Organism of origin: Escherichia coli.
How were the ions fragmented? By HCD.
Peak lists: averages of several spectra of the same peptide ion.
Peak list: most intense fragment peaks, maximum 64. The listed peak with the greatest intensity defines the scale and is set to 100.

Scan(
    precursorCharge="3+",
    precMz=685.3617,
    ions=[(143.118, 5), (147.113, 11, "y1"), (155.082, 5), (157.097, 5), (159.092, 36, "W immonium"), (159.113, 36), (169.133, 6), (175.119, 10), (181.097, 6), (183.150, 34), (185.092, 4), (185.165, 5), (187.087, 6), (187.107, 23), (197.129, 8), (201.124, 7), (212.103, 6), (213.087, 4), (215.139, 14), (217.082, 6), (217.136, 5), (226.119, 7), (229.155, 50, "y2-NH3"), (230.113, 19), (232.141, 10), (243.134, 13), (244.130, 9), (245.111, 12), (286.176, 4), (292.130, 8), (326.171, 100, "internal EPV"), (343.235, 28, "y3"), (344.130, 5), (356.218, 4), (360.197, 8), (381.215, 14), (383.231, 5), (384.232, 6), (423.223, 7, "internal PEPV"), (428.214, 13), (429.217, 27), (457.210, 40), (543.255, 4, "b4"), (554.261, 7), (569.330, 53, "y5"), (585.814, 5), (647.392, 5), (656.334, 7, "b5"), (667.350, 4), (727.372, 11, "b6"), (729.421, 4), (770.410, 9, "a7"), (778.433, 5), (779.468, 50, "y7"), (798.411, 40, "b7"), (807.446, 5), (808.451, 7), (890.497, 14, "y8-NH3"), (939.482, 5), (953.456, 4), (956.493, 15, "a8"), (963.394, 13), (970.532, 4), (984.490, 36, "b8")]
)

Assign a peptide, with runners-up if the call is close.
{"EREQLAAWYQPIPEPVK": "secure"}

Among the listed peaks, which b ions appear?
b4, b5, b6, b7 and b8.